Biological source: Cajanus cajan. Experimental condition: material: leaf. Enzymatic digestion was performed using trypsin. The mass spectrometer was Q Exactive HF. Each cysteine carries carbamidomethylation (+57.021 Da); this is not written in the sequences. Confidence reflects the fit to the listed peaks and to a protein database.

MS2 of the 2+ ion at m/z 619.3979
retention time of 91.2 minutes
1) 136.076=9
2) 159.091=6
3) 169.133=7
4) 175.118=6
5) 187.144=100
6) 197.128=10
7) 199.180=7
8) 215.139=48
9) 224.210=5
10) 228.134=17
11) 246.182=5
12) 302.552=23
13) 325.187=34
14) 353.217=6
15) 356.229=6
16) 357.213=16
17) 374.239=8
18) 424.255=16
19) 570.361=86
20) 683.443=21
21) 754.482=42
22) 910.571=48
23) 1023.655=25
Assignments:
y(2): 246.182
y(3): 374.239
y(5): 570.361
y(6): 683.443
y(7): 754.482
y(9): 910.571
y(10): 1023.655
b(2): 215.139
y(3)-H2O: 356.229
y(3)-NH3: 357.213
b(2)-H2O: 197.128
a(2): 187.144
int(VQ): 228.134
int(PVQ): 325.187
int(PVQV): 424.255
Interpretation: TLLGVALPVQVK
P(correct): 0.99
Calculated mass: 1236.7806 Da
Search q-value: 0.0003